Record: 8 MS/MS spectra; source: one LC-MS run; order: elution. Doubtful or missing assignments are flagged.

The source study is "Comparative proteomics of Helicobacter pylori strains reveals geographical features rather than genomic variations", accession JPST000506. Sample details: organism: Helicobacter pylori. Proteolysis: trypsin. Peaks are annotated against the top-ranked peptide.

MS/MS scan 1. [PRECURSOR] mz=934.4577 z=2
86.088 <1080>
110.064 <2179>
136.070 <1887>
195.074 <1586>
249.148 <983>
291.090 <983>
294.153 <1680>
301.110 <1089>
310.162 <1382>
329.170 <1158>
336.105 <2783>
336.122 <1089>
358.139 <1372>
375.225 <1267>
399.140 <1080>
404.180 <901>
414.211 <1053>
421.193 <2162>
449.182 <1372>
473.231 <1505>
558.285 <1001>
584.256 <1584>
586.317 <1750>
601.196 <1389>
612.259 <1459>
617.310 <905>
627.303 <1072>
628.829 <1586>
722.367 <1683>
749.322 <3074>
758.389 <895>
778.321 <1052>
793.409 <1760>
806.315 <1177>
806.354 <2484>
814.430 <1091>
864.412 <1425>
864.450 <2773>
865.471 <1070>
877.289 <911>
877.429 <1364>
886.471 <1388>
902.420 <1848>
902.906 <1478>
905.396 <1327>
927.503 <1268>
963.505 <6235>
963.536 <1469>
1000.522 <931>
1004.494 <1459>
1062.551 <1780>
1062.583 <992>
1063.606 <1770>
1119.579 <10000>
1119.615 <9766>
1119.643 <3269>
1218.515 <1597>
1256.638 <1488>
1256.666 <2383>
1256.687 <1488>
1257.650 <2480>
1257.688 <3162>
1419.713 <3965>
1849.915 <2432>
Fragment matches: 722.367 y6, 793.409 y7, 864.450 y8, 963.536 y9, 1062.583 y10, 1119.615 y11, 1256.666 y12, 628.829 y12^2, 1419.713 y13, 336.122 b3, 612.259 b5, 749.322 b6, 806.354 b7, 905.396 b8, 1004.494 b9, 558.285 y5-17, 758.389 y14-17^2, 294.153 int(HGV), 414.211 int(LYH)
Possible identities:
- N(deam)GYLYHGVVAAFAESLR	high, 95%

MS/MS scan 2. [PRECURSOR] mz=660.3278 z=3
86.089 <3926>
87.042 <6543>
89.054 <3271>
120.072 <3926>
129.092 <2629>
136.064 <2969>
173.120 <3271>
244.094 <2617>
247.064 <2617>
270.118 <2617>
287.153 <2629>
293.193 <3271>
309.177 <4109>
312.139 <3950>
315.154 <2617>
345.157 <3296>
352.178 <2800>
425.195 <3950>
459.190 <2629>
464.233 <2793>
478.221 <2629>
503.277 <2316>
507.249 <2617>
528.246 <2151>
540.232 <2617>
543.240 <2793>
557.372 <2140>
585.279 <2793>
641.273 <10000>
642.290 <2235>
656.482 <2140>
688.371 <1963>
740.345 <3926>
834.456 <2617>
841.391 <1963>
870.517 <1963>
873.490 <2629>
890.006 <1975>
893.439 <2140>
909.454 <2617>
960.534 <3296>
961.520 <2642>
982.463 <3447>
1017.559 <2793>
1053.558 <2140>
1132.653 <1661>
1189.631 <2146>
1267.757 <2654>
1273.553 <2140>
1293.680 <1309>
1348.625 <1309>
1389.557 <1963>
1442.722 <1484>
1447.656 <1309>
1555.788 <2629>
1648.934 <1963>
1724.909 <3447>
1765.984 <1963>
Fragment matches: 478.221 y4, 641.273 y5, 740.345 y6, 982.463 y9, 345.157 b3, 312.139 y5-18^2
Possible identities:
- GWTVNLGGVLGGQVYDSTK(fo)	very low, 30%
- anything else	moderate, 70%

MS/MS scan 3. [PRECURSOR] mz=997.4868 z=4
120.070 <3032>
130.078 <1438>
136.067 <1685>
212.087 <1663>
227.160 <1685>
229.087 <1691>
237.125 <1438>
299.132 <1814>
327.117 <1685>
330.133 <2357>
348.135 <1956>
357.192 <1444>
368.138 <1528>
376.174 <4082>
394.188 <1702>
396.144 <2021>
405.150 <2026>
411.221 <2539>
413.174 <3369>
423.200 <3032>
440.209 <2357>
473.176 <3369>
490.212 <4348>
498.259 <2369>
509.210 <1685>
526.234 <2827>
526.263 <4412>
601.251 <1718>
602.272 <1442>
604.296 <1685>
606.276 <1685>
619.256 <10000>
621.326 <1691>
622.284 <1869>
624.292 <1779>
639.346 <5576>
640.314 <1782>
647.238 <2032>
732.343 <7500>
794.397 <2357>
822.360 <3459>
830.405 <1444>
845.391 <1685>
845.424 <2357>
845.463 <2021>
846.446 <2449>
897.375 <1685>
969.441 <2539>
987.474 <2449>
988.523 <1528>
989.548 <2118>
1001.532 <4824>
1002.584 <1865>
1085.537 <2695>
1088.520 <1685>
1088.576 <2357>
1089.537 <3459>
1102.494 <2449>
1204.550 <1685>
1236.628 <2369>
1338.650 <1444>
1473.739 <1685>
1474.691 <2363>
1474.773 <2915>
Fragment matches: 376.174 y3, 490.212 y4, 619.256 y5, 732.343 y6, 845.424 y7, 1001.532 y9, 1088.576 y10, 299.132 b3, 413.174 b4, 526.263 b5, 639.346 b6, 1085.537 b10, 601.251 y5-18, 396.144 b4-17, 621.326 b6-18, 969.441 b9-17, 498.259 a5
Possible identities:
- SPNNIIPSYVITNGYRPVADLDSYTFSGVLLENNDK selected as M+1	very low, 30%
- SPNNLIPSYVITNGYRPVADLDSYTFSGVLLENNDK selected as M+1	very low, 30%
- SPNNIIPSYVITN(deam)GYRPVADLDSYTFSGVLLENNDK	very low, 25%

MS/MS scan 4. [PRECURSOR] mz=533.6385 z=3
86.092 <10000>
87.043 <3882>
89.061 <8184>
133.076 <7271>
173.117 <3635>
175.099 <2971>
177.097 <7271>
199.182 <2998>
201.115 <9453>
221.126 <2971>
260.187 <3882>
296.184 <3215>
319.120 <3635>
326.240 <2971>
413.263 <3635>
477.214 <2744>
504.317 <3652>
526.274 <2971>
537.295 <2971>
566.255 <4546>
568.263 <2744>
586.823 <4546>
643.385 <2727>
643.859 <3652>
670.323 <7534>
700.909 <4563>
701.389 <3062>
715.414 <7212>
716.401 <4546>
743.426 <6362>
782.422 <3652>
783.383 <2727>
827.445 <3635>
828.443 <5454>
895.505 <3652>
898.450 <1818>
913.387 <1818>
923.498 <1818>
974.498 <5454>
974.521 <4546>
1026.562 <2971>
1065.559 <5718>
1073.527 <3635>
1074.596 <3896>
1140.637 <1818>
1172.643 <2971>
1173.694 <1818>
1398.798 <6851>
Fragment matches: 504.317 y4, 827.445 y6, 974.521 y7, 537.295 y8^2, 1172.643 y9, 586.823 y9^2, 1398.798 y11, 743.426 y12^2
Possible identities:
- LSLIVVFH(cam)EIMLK	low, 55%
- LSLIVVFHE(cam)IMLK	very low, 15%
- anything else	very low, 30%

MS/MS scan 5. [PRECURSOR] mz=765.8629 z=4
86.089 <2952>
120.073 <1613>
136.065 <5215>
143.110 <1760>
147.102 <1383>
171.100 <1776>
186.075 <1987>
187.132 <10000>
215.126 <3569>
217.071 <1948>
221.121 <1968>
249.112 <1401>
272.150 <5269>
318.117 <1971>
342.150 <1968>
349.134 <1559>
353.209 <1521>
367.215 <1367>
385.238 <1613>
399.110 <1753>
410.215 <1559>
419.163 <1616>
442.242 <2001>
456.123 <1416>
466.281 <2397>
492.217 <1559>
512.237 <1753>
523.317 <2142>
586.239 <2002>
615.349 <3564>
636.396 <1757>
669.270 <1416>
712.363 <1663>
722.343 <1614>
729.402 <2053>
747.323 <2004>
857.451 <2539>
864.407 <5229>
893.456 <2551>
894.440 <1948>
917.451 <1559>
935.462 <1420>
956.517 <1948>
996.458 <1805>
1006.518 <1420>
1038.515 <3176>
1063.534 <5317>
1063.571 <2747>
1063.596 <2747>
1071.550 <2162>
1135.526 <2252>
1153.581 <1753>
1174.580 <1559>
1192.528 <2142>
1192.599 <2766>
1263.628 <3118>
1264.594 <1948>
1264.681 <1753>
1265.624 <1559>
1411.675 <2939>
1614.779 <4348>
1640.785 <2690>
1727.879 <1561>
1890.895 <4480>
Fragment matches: 893.456 y6, 1006.518 y7, 1063.571 y8, 1192.599 y9, 1263.628 y10, 1640.785 y13, 864.407 y14^2, 1890.895 y15, 996.458 y16^2, 385.238 b4, 1174.580 y9-18, 523.317 b6-18, 636.396 b7-18, 1153.581 b12-17
Possible identities:
- TIGLVGLGDQDTYSETFAEGIFH(cam)IYEK	very low, 25%
- TIGLVGLGDQDTYSETFAEGIFHIYE(cam)K	very low, 10%
- anything else	moderate, 65%

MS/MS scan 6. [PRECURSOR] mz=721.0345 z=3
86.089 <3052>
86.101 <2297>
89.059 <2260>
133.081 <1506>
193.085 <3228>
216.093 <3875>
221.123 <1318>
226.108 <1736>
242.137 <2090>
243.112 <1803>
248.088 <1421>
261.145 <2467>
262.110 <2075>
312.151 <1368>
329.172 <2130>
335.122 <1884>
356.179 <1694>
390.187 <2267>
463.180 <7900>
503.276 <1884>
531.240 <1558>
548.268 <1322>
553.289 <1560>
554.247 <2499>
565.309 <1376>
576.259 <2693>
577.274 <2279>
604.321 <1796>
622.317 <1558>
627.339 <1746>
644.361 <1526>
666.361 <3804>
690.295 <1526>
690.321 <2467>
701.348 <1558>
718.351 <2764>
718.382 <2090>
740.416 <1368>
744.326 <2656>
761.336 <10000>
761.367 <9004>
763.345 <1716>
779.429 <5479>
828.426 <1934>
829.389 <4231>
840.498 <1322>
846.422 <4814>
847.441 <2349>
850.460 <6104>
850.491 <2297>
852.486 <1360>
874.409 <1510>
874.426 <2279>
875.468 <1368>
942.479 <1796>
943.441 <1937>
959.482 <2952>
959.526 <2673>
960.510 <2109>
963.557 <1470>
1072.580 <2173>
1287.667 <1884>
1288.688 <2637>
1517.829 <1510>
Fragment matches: 390.187 y3, 503.276 y4, 604.321 y5, 718.382 y6, 846.422 y7, 959.526 y8, 1072.580 y9, 1287.667 y11, 644.361 y11^2, 463.180 b3, 690.321 b5, 761.367 b6, 874.426 b7, 701.348 y6-17, 828.426 y7-18, 829.389 y7-17, 942.479 y8-17, 744.326 b6-17, 943.441 b8-18
Possible identities:
- (cam)-YNQINAISQLLQNTLENK	moderate, 70%
- anything else	very low, 30%

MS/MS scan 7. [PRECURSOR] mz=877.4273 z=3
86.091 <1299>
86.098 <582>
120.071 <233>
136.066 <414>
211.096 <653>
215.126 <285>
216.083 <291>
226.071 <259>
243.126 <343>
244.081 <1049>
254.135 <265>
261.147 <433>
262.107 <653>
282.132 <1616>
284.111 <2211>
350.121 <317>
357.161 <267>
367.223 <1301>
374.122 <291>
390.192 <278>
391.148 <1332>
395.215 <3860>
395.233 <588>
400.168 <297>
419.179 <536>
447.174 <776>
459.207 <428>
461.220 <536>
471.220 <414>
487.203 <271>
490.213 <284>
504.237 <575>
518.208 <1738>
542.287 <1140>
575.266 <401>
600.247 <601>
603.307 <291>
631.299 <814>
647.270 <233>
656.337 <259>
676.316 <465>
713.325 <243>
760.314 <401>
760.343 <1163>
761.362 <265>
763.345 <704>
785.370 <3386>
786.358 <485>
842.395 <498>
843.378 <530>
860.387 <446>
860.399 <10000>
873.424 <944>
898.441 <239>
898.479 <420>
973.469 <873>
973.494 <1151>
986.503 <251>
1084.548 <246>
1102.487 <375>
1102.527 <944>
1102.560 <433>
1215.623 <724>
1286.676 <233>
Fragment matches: 390.192 y3, 575.266 y5, 676.316 y6, 763.345 y7, 860.399 y8, 973.494 y9, 1102.527 y10, 1215.623 y11, 1286.676 y12, 395.233 b4, 542.287 b5, 656.337 b6, 785.370 b7, 898.479 b8, 842.395 y8-18, 843.378 y8-17, 1084.548 y10-18, 504.237 int(IFNE), 631.299 int(PADYAI), 86.098 Imm-L/I
Possible identities:
- LN(-nh3)AIFNEIPADYAIELPSTNAENK	moderate, 65%
- anything else	very low, 35%

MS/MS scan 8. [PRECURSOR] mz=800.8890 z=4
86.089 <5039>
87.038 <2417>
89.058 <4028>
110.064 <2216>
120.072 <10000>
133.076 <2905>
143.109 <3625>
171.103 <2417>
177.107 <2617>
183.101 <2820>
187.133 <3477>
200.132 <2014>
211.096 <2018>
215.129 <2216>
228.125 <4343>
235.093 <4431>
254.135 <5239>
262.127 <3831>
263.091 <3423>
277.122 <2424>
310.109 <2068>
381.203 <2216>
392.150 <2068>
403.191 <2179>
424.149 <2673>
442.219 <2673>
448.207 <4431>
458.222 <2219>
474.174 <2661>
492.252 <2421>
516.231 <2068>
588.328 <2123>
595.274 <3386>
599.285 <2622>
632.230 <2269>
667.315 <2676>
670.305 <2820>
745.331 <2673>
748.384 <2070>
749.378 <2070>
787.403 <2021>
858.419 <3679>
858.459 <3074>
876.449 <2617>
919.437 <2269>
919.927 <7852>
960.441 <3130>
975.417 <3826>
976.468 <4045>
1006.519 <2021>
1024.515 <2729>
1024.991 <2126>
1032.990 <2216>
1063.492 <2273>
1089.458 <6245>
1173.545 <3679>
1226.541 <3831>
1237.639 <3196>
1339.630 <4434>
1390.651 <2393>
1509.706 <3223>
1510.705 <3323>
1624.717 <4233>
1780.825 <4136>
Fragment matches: 448.207 y3, 595.274 y4, 975.417 y7, 1089.458 y8, 1226.541 y9, 1339.630 y10, 670.305 y10^2, 1509.706 y12, 1624.717 y13, 1780.825 y15, 919.437 y16^2, 1032.990 y18^2, 748.384 b7, 876.449 b9, 787.403 b8-18, 858.419 b9-18, 1510.705 y12+i
Possible identities:
- VATLTDFGAFLNLGGVDGLLHNH(cam)DAFWDK	very low, 30%
- VATLTDFGAFLNLGGVDGLLHNHD(cam)AFWDK	very low, 5%
- anything else	moderate, 65%